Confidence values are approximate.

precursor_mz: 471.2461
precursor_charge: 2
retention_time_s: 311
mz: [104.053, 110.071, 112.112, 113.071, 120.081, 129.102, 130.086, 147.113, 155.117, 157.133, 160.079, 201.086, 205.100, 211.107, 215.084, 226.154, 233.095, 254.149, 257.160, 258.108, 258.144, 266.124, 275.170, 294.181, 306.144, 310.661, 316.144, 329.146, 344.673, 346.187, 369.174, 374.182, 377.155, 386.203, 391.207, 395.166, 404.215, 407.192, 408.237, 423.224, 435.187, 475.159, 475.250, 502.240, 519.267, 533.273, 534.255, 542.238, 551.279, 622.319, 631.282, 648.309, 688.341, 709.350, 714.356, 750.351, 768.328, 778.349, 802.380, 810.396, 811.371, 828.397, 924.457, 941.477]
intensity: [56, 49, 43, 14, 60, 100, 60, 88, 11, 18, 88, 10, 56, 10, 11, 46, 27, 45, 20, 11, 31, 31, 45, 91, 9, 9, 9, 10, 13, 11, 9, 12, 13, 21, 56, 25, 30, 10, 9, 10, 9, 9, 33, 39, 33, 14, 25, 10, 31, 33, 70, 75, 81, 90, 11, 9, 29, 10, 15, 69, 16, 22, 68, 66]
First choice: FSREQFK [0.70] or anything else [0.30]
Precursor neutral mass: 940.478 Da
Peaks accounted for: 147.113: y1, 294.181: y2, 551.279: y4, 391.207: b3, 648.309: b5, 129.102: y1-H2O, 130.086: y1-NH3, 533.273: y4-H2O, 534.255: y4-NH3, 374.182: b3-NH3, 502.240: b4-H2O, 631.282: b5-NH3, 316.144: b5-NH3²⁺, 778.349: b6-NH3, 941.477: prec, 120.081: immonium F

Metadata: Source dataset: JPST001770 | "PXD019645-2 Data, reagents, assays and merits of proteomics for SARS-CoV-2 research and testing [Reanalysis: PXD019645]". Cleaved with trypsin. Mass spectrometer used: Orbitrap Fusion Lumos.